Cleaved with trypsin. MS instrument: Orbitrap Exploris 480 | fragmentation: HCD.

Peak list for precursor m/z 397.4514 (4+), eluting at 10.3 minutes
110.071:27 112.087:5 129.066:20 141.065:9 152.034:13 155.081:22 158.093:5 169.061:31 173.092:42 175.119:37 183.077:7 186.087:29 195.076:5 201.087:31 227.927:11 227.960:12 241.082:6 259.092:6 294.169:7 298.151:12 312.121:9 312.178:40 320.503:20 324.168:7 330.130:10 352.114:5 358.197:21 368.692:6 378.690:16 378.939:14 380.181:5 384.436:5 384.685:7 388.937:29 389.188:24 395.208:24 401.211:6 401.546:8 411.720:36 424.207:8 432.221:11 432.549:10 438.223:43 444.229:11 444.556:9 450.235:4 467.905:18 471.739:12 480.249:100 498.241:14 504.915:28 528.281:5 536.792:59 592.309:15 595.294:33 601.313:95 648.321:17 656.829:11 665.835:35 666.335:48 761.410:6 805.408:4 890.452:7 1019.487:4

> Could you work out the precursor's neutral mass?
Neutral mass: 1585.776 Da; formula: (m/z − 1.00728) × 4.

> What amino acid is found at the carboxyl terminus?
Arginine, R.

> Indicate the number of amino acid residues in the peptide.
Length: 14 residues.

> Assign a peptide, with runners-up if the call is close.
GQAEELHRAPGEHR
Confidence: 99%
Alternative assignments: none close

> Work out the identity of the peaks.
110.07 (Imm-H); 112.09 (Imm-R-NH3); 155.08 (PG internal); 158.09 (a2); 169.06 (b2-NH3); 173.09 (AE-CO internal); 175.12 (y1); 183.08 (AE-H2O internal); 186.09 (b2); 201.09 (AE internal); 241.08 (EE-H2O internal); 259.09 (EE internal); 294.17 (y2-H2O); 298.15 (y5^2); 312.12 (AEE-H2O internal); 312.18 (y2); 320.50 (y8^3); 330.13 (AEE internal); 358.20 (y9^3); 401.21 (y10^3); 401.55 (y10^3 isotope); 411.72 (y7^2); 444.23 (y11^3); 467.91 (y12^3); 471.74 (y8-NH3^2); 480.25 (y8^2); 498.24 (y4); 528.28 (y9-NH3^2); 536.79 (y9^2); 592.31 (y10-H2O^2); 595.29 (y5); 601.31 (y10^2); 648.32 (y6-H2O); 656.83 (y11-H2O^2); 665.84 (y11^2); 666.34 (y6); 805.41 (y7-NH3)

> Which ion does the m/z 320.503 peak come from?
The peak at m/z 320.503 is assigned to y8^3, which represents the last 8 residues (HRAPGEHR), charge 3+.